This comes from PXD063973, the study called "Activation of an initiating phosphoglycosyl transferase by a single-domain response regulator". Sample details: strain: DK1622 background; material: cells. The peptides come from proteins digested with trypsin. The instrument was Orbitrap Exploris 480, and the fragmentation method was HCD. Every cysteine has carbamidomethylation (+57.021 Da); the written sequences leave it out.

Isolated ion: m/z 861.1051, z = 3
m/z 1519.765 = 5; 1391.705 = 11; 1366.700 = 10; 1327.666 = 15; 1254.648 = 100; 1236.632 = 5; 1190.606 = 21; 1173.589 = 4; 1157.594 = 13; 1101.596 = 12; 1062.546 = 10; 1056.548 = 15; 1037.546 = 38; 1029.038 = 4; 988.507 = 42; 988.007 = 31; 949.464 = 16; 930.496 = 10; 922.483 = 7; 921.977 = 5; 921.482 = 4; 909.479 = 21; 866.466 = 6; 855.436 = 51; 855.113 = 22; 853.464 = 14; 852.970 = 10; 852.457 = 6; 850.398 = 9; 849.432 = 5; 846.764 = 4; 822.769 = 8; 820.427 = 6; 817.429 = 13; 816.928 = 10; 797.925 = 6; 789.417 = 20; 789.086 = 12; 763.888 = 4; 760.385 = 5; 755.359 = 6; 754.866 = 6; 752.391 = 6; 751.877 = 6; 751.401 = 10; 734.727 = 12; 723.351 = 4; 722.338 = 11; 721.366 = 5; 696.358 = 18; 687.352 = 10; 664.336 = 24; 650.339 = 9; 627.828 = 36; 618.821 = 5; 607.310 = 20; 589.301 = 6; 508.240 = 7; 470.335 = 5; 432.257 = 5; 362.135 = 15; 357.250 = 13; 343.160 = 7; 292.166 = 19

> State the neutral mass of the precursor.
Subtract 1.00728 from the m/z and multiply the result by 3: 2580.293 Da.

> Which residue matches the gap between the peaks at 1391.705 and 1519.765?
With a residue mass of 128.059, glutamine (Q) matches the gap of 128.060.

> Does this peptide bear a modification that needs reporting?
No modification to report.

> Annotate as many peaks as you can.
- 432.257: y(4)
- 852.457: y(8)
- 909.479: y(9) +G
- 1056.548: y(10) +F
- 1157.594: y(11) +T
- 1254.648: y(12) +P
- 627.828: y(12)^2
- 1391.705: y(13) +H
- 696.358: y(13)^2
- 1519.765: y(14) +Q
- 760.385: y(14)^2
- 816.928: y(15)^2 +I
- 866.466: y(16)^2 +V
- 930.496: y(17)^2 +Q
- 988.007: y(18)^2 +D
- 1037.546: y(19)^2 +V
- 1101.596: y(20)^2 +K
- 734.727: y(20)^3
- 789.086: y(21)^3 +Y
- 822.769: y(22)^3 +T
- 508.240: b(4)
- 607.310: b(5) +V
- 722.338: b(6) +D
- 850.398: b(7) +Q
- 949.464: b(8) +V
- 1062.546: b(9) +I
- 1190.606: b(10) +Q
- 1327.666: b(11) +H
- 664.336: b(11)^2
- 1236.632: y(12)-H2O
- 618.821: y(12)-H2O^2
- 687.352: y(13)-H2O^2
- 751.877: y(14)-NH3^2
- 921.482: y(17)-H2O^2
- 921.977: y(17)-NH3^2
- 362.135: b(3)-H2O
- 589.301: b(5)-H2O
- 1173.589: b(10)-NH3
- 754.866: b(13)-NH3^2
- 855.436: parent-NH3^3
- 292.166: internal-YK
- 343.160: internal-VDQ
- 789.417: y(21)^3+i
- 817.429: y(15)^2+i
- 922.483: y(17)-NH3^2+i
- 988.507: y(18)^2+i

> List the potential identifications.
DTYKVDQVIQHPTFGTGYVSAVR (secure, 99%)